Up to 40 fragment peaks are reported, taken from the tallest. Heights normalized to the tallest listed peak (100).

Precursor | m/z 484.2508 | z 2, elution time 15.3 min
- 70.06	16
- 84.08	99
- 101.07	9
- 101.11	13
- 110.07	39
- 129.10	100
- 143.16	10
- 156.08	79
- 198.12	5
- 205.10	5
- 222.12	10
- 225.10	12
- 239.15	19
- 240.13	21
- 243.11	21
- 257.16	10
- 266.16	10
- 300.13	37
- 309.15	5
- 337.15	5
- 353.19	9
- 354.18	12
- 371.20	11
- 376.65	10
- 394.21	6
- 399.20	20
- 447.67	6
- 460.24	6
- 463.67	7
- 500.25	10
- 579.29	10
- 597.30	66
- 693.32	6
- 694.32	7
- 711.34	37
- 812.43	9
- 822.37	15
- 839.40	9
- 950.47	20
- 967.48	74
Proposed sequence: KQNPTVGSH
Estimated confidence: 99%
PTMs: none | Molecular formula: C40H66N14O14 | Share of listed intensity explained: 68% | Cleavages seen: 8 of 8 | Protein: Inositol hexakisphosphate and diphosphoinositol-pentakisphosphate kinase 2 (PPIP5K2, O43314) | Protein's organism: Homo sapiens | Residues whose order the peaks leave open: none
Peak assignments: y(1) 156.08, y(2) 243.11, y(3) 300.13, y(4) 399.20, y(5) 500.25, y(6) 597.30, y(7) 711.34, y(8) 839.40, b(2) 257.16, b(3) 371.20, b(8) 812.43, y(2)-H2O 225.10, y(6)-H2O 579.29, y(7)-H2O 693.32, y(7)-NH3 694.32, y(8)-NH3 822.37, b(2)-H2O 239.15, b(2)-NH3 240.13, b(3)-H2O 353.19, b(3)-NH3 354.18, a(1) 101.11, P immonium 70.06, K-NH3 immonium 84.08, Q immonium 101.07, H immonium 110.07

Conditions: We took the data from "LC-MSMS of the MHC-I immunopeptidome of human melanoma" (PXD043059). This one is from Homo sapiens. The peptides under study were measured in the absence of a protease digestion step. The spectra were recorded on orbitrap.